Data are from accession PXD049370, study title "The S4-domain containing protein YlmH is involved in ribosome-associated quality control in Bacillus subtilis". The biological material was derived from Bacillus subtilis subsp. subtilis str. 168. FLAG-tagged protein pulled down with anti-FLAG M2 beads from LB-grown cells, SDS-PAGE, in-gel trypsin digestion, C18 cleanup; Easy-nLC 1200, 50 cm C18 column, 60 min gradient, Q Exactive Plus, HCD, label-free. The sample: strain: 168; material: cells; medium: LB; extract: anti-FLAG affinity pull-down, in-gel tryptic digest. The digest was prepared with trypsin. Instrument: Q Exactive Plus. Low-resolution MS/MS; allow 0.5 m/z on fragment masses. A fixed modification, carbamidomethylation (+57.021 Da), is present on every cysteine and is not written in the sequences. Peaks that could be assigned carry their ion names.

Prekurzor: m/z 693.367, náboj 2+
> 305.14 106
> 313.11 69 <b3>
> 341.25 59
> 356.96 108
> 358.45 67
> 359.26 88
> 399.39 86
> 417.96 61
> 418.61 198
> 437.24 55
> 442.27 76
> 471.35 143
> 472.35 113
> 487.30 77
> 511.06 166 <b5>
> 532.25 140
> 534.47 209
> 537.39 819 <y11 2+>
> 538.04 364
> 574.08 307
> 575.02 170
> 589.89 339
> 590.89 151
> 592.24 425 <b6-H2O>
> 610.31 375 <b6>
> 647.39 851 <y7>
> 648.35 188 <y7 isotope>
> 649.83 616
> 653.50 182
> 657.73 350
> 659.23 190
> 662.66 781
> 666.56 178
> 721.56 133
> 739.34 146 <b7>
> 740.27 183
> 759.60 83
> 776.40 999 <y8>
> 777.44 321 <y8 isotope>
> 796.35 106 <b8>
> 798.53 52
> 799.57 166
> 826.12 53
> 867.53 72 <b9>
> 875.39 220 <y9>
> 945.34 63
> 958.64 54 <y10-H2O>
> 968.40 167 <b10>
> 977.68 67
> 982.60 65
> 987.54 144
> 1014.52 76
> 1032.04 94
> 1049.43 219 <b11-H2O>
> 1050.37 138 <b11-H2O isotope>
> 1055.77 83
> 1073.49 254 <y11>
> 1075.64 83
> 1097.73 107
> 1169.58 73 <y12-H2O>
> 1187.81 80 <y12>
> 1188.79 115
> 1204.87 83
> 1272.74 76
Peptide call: [Acetyl]-VGNPTVEGATVTAK
Confidence: 0.85
Molecular formula: C59H100N16O22
Calculated mass: 1384.7198 Da
Bond coverage: 8 of 13
Source protein: Large ribosomal subunit protein bL21 (rplU, P26908)
Location: 48-61
Order not shown by the fragments: V1-G2, P4-T5, V11-K14